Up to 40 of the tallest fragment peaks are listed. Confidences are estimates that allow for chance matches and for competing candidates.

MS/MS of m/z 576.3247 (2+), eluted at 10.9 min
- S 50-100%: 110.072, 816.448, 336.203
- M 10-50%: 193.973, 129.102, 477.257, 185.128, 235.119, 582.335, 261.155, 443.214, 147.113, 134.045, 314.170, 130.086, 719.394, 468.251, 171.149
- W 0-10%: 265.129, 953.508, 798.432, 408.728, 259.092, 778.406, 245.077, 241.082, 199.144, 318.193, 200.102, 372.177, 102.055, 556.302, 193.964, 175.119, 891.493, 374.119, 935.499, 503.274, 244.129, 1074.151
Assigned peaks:
- 147.113: y1
- 261.155: y2
- 582.335: y5
- 719.394: y6
- 816.448: y7
- 408.728: y7^2
- 953.508: y8
- 477.257: y8^2
- 199.144: b2
- 336.203: b3
- 778.406: b7
- 891.493: b8
- 503.274: b9^2
- 129.102: y1-H2O
- 130.086: y1-NH3
- 244.129: y2-NH3
- 318.193: b3-H2O
- 171.149: a2
- 185.128: AL internal
- 235.119: HP internal
- 372.177: HPH internal
- 443.214: PHHA internal
- 556.302: PHHAL internal
- 110.072: immonium H
Rank 1: VVHPHHALNK
Estimated confidence: high
PTMs: none | Formula: C52H82N18O12 | Theoretical neutral mass: 1150.6360 Da | Matched intensity: 77% | Order not fixed by the main ion series: H6-A7

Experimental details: Biological source: Homo sapiens. Experimental condition: material: saliva; clinical group: healthy; fraction: 5. Cleavage enzyme: trypsin. Acquired with HCD fragmentation.